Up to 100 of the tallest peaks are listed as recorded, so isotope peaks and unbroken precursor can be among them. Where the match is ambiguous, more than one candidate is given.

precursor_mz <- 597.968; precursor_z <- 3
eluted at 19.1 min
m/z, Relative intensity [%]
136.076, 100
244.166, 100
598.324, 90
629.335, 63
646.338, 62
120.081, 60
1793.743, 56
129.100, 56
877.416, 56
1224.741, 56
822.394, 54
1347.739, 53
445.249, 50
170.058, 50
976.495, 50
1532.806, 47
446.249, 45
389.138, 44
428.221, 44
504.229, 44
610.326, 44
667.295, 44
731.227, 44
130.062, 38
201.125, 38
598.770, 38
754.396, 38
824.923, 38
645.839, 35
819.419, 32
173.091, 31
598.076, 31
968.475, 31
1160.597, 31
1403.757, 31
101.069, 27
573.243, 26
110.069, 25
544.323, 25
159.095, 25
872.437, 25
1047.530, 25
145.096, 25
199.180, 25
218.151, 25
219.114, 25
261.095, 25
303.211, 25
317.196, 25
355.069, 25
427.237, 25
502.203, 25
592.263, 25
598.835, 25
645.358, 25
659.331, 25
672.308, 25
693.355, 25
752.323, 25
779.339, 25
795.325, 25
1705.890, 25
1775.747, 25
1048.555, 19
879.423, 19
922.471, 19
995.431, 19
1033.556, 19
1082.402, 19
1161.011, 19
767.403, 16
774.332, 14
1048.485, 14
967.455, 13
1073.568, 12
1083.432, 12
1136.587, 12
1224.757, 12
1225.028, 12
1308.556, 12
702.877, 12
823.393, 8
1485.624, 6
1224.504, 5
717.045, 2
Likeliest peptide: SGDELAVSFQVGSRDPK, probability 0.90
Mods: none
Theoretical neutral mass: 1790.8799 Da
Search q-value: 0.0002
Measured neutral mass: 1790.882 Da
Order taken from the database: S1-D3, F9-D15, P16-K17
Ions assigned:
imm(Q) 101.069
imm(F) 120.081
y2+ 244.166
b4+ 389.138
b6+ 573.243
y11++ 610.326
y12++ 645.839
b7+ 672.308
y9+ 1033.556
y13+ 1403.757
y14+ 1532.806

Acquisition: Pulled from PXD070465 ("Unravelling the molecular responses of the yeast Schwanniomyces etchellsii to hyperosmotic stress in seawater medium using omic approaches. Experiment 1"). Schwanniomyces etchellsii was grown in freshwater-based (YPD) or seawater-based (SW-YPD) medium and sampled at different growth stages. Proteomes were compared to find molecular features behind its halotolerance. The sample: organism: Schwanniomyces etchellsii; strain: CECT 11406; material: yeast cells. Cleavage enzyme: trypsin. The spectra were recorded on TripleTOF 6600+.